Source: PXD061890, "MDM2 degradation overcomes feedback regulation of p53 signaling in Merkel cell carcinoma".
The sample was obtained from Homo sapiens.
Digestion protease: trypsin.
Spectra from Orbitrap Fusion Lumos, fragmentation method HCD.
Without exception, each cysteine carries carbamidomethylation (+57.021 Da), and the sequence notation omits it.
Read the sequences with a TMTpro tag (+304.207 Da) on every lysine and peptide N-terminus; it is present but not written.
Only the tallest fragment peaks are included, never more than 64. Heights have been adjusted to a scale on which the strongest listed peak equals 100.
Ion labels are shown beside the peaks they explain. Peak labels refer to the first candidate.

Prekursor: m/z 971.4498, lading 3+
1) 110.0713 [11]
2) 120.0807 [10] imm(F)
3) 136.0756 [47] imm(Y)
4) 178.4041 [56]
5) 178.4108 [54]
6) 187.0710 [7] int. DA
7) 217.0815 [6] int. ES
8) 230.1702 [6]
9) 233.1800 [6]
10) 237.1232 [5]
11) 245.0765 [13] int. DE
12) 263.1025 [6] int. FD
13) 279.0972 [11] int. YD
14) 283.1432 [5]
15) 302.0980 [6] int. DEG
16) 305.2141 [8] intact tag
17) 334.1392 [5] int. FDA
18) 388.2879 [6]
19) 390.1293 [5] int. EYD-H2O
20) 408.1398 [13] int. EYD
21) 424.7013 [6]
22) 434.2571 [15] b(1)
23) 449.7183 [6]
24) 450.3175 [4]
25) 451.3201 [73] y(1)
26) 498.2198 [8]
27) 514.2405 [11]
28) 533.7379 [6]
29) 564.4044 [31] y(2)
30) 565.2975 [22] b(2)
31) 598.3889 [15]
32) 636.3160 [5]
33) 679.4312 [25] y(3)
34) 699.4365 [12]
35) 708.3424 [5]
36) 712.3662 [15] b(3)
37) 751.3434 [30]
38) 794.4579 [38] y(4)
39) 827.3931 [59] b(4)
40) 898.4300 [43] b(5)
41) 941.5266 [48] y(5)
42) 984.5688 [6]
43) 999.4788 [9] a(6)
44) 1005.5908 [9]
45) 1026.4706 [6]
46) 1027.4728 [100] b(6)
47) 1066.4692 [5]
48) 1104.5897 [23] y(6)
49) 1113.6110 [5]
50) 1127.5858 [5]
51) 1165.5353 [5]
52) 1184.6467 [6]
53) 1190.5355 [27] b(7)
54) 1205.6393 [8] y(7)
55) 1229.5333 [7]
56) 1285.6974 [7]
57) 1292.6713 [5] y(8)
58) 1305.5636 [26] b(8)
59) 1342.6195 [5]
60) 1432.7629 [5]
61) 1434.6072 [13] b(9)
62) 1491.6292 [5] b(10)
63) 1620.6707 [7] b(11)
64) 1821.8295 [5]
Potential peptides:
- EMFDAEYDEGESTYFDDLK	0.99
Precursor error: +1.1 ppm; Intensity explained: 69%